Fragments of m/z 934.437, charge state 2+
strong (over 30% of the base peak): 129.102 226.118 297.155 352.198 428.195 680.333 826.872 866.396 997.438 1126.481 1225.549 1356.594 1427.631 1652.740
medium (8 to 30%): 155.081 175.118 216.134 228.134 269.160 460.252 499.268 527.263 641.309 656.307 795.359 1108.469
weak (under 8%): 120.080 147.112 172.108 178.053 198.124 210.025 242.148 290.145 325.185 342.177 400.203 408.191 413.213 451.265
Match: SKPGAAMVEMADGYAVDR (99%)
Modifications: none
Calculated mass: 1866.8604 Da
Share of listed intensity explained: 85%
Cleavages seen: 12 of 17
Protein match: Heterogeneous nuclear ribonucleoprotein L (Hnrnpl, Q8R081)
Order not shown by the fragments: S1-K2, P3-A5, G13-Y14, A15-V16
Peak identities: 155.081 -> PG internal, 175.118 -> y1+, 198.124 -> b2-H2O+, 216.134 -> b2+, 226.118 -> PGA internal, 290.145 -> y2+, 297.155 -> PGAA internal, 352.198 -> b4-H2O+, 428.195 -> PGAAM internal, 460.252 -> y4+, 527.263 -> PGAAMV internal, 680.333 -> y6+, 795.359 -> y7+, 826.872 -> y16++, 866.396 -> y8+, 997.438 -> y9+, 1108.469 -> y10-H2O+, 1126.481 -> y10+, 1225.549 -> y11+, 1356.594 -> y12+, 1427.631 -> y13+, 1652.740 -> y16+

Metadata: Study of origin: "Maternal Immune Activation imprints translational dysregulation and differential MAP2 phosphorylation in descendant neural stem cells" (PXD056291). Organism(s): Mus musculus. Conditions of this sample: material: neural stem cell line from fetal forebrain. The peptides result from digestion with trypsin. Acquisition instrument: Q Exactive.